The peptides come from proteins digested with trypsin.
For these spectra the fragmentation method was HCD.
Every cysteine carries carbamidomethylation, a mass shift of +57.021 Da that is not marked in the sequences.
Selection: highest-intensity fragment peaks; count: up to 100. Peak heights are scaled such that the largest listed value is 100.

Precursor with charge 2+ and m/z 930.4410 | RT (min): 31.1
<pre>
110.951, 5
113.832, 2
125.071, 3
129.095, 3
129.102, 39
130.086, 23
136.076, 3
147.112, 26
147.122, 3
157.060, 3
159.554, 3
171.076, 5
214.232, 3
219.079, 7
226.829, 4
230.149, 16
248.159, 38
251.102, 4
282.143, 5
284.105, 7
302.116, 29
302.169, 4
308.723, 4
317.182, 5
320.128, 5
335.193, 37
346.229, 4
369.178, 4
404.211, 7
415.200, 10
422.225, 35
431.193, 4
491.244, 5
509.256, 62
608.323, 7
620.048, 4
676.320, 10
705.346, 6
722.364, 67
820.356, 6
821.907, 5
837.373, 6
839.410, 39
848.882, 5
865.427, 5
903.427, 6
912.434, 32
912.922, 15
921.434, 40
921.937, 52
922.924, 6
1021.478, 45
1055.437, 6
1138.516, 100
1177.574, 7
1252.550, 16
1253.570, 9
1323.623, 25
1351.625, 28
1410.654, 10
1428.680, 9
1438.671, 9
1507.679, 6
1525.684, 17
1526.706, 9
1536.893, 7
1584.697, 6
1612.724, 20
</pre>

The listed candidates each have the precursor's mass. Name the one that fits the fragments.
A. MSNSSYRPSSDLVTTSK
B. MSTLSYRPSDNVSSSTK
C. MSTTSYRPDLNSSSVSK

B
Matched b and y ion counts: 4 for A, 19 for B and 3 for C.

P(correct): 99%
Assigned peaks:
m/z 129.10: y1-H2O
m/z 130.09: y1-NH3
m/z 136.08: immonium Y
m/z 147.11: y1
m/z 219.08: b2
m/z 230.15: y2-H2O
m/z 248.16: y2
m/z 251.10: internal SY
m/z 302.12: b3-H2O
m/z 302.17: internal STL
m/z 317.18: y3-H2O
m/z 320.13: b3
m/z 335.19: y3
m/z 404.21: y4-H2O
m/z 415.20: b4-H2O
m/z 422.23: y4
m/z 491.24: y5-H2O
m/z 509.26: y5
m/z 608.32: y6
m/z 676.32: b12^2
m/z 705.35: y7-NH3
m/z 722.36: y7
m/z 820.36: y8-NH3
m/z 839.41: b7
m/z 848.88: b16-NH3^2
m/z 921.43: p-H2O^2
m/z 921.94: p-NH3^2
m/z 1021.48: y10
m/z 1138.52: b10
m/z 1177.57: y11
m/z 1252.55: b11
m/z 1323.62: y12-NH3
m/z 1351.63: b12
m/z 1410.65: y13-NH3
m/z 1438.67: b13
m/z 1507.68: b14-H2O
m/z 1525.68: b14
m/z 1612.72: b15